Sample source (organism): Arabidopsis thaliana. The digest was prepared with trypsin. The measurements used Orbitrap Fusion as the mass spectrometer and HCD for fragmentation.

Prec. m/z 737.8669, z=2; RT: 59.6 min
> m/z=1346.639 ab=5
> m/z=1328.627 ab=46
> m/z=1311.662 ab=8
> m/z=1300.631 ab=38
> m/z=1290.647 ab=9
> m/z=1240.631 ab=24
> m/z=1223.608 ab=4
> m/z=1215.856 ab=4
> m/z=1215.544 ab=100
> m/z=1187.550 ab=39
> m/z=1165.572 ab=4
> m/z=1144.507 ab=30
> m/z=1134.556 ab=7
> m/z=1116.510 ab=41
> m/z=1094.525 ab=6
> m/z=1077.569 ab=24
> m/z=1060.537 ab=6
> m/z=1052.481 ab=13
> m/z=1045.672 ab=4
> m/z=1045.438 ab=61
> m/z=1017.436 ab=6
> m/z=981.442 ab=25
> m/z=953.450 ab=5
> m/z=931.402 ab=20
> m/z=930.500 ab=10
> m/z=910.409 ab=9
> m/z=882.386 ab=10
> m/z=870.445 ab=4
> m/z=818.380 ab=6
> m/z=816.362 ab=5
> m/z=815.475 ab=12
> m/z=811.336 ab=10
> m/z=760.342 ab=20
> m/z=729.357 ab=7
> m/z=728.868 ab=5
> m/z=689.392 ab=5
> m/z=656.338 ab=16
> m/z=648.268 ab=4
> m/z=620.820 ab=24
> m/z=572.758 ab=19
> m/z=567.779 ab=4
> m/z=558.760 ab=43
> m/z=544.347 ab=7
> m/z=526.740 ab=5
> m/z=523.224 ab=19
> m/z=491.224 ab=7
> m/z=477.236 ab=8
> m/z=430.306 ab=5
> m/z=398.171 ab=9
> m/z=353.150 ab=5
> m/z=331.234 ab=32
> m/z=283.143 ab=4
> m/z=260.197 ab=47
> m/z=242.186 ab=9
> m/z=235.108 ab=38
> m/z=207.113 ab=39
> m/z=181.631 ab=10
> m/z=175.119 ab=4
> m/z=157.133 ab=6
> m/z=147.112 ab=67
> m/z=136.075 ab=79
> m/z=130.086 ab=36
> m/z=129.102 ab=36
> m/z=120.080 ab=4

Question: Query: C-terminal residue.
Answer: Lysine (K)

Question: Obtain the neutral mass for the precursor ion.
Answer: 1473.719 Da; that is (m/z − 1.00728) times 2.

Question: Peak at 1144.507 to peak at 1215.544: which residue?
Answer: Gap: 71.037 | Match: alanine (A) | Residue mass: 71.037

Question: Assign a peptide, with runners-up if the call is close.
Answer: YAYFDRDNVALK (prob. 99%)

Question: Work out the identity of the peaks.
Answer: 120.08: imm F, 129.10: y1-H2O, 130.09: y1-NH3, 136.08: imm Y, 147.11: y1, 207.11: a2, 235.11: b2, 242.19: y2-H2O, 260.20: y2, 331.23: y3, 398.17: b3, 430.31: y4, 523.22: b8²⁺, 544.35: y5, 572.76: b9²⁺, 620.82: y10²⁺, 656.34: y11²⁺, 728.87: prec-H2O²⁺, 729.36: prec-NH3²⁺, 815.48: y7, 816.36: b6, 930.50: y8, 931.40: b7, 1017.44: a8, 1045.44: b8, 1060.54: y9-NH3, 1077.57: y9, 1116.51: a9, 1144.51: b9, 1187.55: a10, 1215.54: b10, 1223.61: y10-NH3, 1240.63: y10, 1300.63: a11, 1311.66: y11, 1328.63: b11

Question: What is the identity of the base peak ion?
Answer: m/z 1215.544: b10, the first 10 residues (YAYFDRDNVA), charge 1+.

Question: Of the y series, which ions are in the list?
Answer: y1, y2, y3, y4, y5, y7, y8, y9, y10 and y11.